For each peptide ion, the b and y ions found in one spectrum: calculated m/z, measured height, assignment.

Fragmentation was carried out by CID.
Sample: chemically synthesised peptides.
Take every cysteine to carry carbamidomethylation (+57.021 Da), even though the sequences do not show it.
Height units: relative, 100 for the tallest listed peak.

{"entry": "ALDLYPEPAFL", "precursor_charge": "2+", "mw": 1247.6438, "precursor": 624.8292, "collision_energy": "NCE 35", "data": [[279.170, 6, "y2"], [300.155, 9, "b3"], [413.239, 10, "b4"], [447.260, 30, "y4"], [576.303, 72, "y5"], [673.356, 100, "y6"], [802.398, 25, "b7"], [836.419, 23, "y7"], [949.503, 1, "y8"], [970.488, 10, "b9"], [1117.556, 9, "b10"]]}

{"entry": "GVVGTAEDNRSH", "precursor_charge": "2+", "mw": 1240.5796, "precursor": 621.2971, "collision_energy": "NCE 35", "data": [[243.109, 2, "y2"], [256.166, 2, "b3"], [313.187, 2, "b4"], [379.165, 1, "y6^2+"], [399.210, 4, "y3"], [414.235, 5, "b5"], [465.207, 11, "y8^2+"], [485.272, 20, "b6"], [493.718, 57, "y9^2+"], [513.253, 27, "y4"], [543.762, 100, "b11^2+"], [592.786, 6, "y11^2+"], [628.280, 10, "y5"], [729.341, 7, "b8"], [757.322, 36, "y6"], [828.359, 35, "y7"], [843.384, 1, "b9"], [929.407, 11, "y8"], [986.429, 28, "y9"], [999.485, 8, "b10"], [1085.497, 6, "y10"], [1086.517, 21, "b11"]]}

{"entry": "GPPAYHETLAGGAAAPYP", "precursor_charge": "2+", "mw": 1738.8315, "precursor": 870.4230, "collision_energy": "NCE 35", "data": [[447.224, 26, "y4"], [486.235, 2, "b5"], [518.261, 15, "y5"], [519.256, 3, "b10^2+"], [589.298, 2, "y6"], [611.796, 1, "b13^2+"], [623.294, 2, "b6"], [646.320, 3, "y7"], [647.315, 7, "b14^2+"], [682.833, 2, "b15^2+"], [703.341, 13, "y8"], [731.360, 2, "b16^2+"], [752.336, 4, "b7"], [774.378, 12, "y9"], [793.386, 3, "y16^2+"], [812.891, 8, "b17^2+"], [841.912, 1, "y17^2+"], [853.384, 11, "b8"], [887.462, 2, "y10"], [966.468, 14, "b9"], [988.510, 3, "y11"], [1037.505, 25, "b10"], [1094.526, 7, "b11"], [1117.552, 2, "y12"], [1151.548, 5, "b12"], [1222.585, 33, "b13"], [1254.611, 2, "y13"], [1293.622, 100, "b14"]]}

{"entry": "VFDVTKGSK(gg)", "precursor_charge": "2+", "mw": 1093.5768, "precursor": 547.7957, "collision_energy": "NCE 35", "data": [[247.144, 24, "b2"], [261.156, 16, "y1"], [317.680, 1, "y5^2+"], [348.188, 3, "y2"], [362.171, 36, "b3"], [405.209, 19, "y3"], [424.727, 8, "y7^2+"], [461.239, 15, "b4"], [498.261, 20, "y8^2+"], [533.304, 17, "y4"], [562.287, 6, "b5"], [634.352, 58, "y5"], [690.382, 7, "b6"], [733.420, 25, "y6"], [747.404, 3, "b7"], [834.436, 17, "b8"], [848.447, 100, "y7"], [995.516, 4, "y8"]]}

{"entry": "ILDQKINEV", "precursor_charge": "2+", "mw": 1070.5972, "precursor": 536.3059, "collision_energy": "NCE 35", "data": [[227.175, 30, "b2"], [247.129, 4, "y2"], [342.202, 10, "b3"], [361.172, 6, "y3"], [413.245, 2, "b7^2+"], [423.222, 4, "y7^2+"], [470.261, 10, "b4"], [474.256, 3, "y4"], [477.766, 31, "b8^2+"], [479.764, 9, "y8^2+"], [598.356, 5, "b5"], [602.351, 6, "y5"], [711.440, 15, "b6"], [730.409, 13, "y6"], [825.483, 13, "b7"], [845.436, 100, "y7"], [954.525, 6, "b8"], [958.520, 5, "y8"]]}

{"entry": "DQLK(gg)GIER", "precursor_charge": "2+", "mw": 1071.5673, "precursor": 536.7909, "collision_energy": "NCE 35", "data": [[175.119, 12, "y1"], [244.093, 41, "b2"], [300.161, 1, "b4^2+"], [304.162, 21, "y2"], [328.672, 2, "b5^2+"], [357.177, 20, "b3"], [358.706, 3, "y5^2+"], [385.214, 2, "b6^2+"], [415.248, 25, "y6^2+"], [417.246, 8, "y3"], [449.735, 1, "b7^2+"], [474.267, 100, "y4"], [479.277, 91, "y7^2+"], [599.315, 36, "b4"], [656.336, 3, "b5"], [716.405, 46, "y5"], [769.420, 14, "b6"], [829.489, 50, "y6"], [898.463, 14, "b7"]]}

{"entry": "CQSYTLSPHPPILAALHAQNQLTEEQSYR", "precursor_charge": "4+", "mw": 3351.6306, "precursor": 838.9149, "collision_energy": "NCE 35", "data": [[289.096, 5, "b2"], [341.661, 2, "y5^2+"], [376.129, 3, "b3"], [425.214, 2, "y3"], [456.707, 3, "y7^2+"], [537.737, 5, "b9^2+"], [539.192, 1, "b4"], [553.273, 4, "y4"], [577.278, 2, "y9^2+"], [620.306, 1, "y16^3+"], [629.658, 2, "b17^3+"], [640.240, 1, "b5"], [653.337, 1, "b18^3+"], [682.315, 5, "y5"], [696.023, 2, "b19^3+"], [728.047, 3, "y19^3+"], [733.847, 5, "y12^2+"], [747.874, 2, "b13^2+"], [753.324, 3, "b6"], [760.397, 72, "y20^3+"], [776.723, 4, "b21^3+"], [783.393, 2, "b14^2+"], [802.377, 4, "y13^2+"], [806.084, 26, "y21^3+"], [811.358, 6, "y6"], [814.418, 4, "b22^3+"], [818.911, 2, "b15^2+"], [858.919, 1, "y14^2+"], [867.445, 26, "y23^3+"], [891.115, 1, "b24^3+"], [894.437, 2, "y15^2+"], [905.140, 19, "y24^3+"], [912.406, 11, "y7"], [929.956, 3, "y16^2+"], [934.129, 2, "b25^3+"], [937.408, 2, "b8"], [938.823, 17, "y25^3+"], [943.983, 3, "b17^2+"], [976.815, 1, "b26^3+"], [979.501, 2, "b18^2+"], [986.498, 5, "y17^2+"], [993.177, 14, "y26^3+"], [1022.188, 100, "y27^3+"], [1025.490, 7, "y8"], [1043.040, 2, "y18^2+"], [1043.531, 5, "b19^2+"], [1060.180, 3, "b28^3+"], [1074.467, 9, "b9"], [1091.566, 14, "y19^2+"], [1100.552, 3, "b20^2+"], [1140.093, 58, "y20^2+"], [1153.548, 4, "y9"], [1164.581, 3, "b21^2+"], [1171.520, 1, "b10"], [1208.622, 5, "y21^2+"], [1221.123, 1, "b22^2+"], [1257.148, 10, "y22^2+"], [1267.591, 5, "y10"], [1268.573, 3, "b11"], [1300.664, 1, "y23^2+"], [1395.650, 3, "y11"], [1466.687, 4, "y12"], [1603.746, 1, "y13"]]}

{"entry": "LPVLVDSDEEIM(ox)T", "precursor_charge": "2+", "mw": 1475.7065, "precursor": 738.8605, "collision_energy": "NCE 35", "data": [[267.101, 18, "y2"], [310.213, 7, "b3"], [380.185, 9, "y3"], [423.297, 4, "b4"], [509.228, 4, "y4"], [522.365, 24, "b5"], [637.392, 18, "b6"], [638.270, 9, "y5"], [724.424, 11, "b7"], [753.297, 2, "y6"], [839.451, 7, "b8"], [840.329, 4, "y7"], [955.356, 16, "y8"], [968.494, 11, "b9"], [1054.424, 2, "y9"], [1097.536, 33, "b10"], [1167.509, 4, "y10"], [1210.620, 100, "b11"], [1357.656, 2, "b12"]]}